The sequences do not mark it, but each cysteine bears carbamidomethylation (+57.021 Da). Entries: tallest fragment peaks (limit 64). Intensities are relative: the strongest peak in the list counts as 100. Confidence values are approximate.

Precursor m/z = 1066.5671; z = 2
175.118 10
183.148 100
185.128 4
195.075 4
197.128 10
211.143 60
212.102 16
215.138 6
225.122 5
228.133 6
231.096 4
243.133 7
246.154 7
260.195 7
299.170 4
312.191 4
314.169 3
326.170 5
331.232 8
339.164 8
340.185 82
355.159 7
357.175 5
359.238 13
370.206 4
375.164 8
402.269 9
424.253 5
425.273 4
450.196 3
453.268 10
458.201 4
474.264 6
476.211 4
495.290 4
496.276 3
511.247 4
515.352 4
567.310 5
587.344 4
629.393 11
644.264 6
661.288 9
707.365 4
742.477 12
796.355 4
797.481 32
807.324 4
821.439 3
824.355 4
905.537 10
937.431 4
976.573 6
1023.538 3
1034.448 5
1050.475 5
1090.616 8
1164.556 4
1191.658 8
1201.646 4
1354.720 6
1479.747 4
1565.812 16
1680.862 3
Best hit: (+26)-AIEINPNYTNAYLNLAALK (probable)
Mods: an acetaldehyde adduct on the N-terminus
Calculated monoisotopic mass: 2131.1314 Da
Mass error: -5.5 ppm
Matched intensity: 71%
Cleavages seen: 15 of 18
From protein: Tetratricopeptide TPR_2 repeat protein (Fjoh_2585, A5FGQ1)
Position in protein: 325-343
Peak identities:
  183.15 a2
  340.19 b3
  211.14 b2
  1565.81 y14
  212.10 internal-NP
  742.48 y7
  629.39 y6
  905.54 y8
  453.27 b4
  402.27 y4
  661.29 internal-PNYTNA
  1191.66 y11
  339.16 internal-EIN-H2O
  375.16 internal-PNY
  1090.62 y10
  331.23 y3
  260.20 y2
  243.13 internal-IE
  228.13 internal-IN
  215.14 internal-IE-CO
  976.57 y9
  1354.72 y12
  357.18 internal-EIN
  567.31 b5
  225.12 internal-IE-H2O
  312.19 a3
  476.21 internal-PNYT
  299.17 internal-NLA
  425.27 a4
  370.21 internal-NLAA
  185.13 internal-LA
  515.35 y5
  450.20 internal-YTNA

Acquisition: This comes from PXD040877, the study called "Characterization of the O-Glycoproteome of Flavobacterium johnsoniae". This one is from Flavobacterium johnsoniae UW101. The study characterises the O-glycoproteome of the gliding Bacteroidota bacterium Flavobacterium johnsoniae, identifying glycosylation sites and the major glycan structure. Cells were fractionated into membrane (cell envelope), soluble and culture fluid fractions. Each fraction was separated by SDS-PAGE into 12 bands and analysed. Experimental condition: strain: UW101; material: soluble fraction; extract: SDS-PAGE gel bands, trypsin digest. The digest was prepared with trypsin. Instrument of acquisition: Orbitrap Fusion Lumos.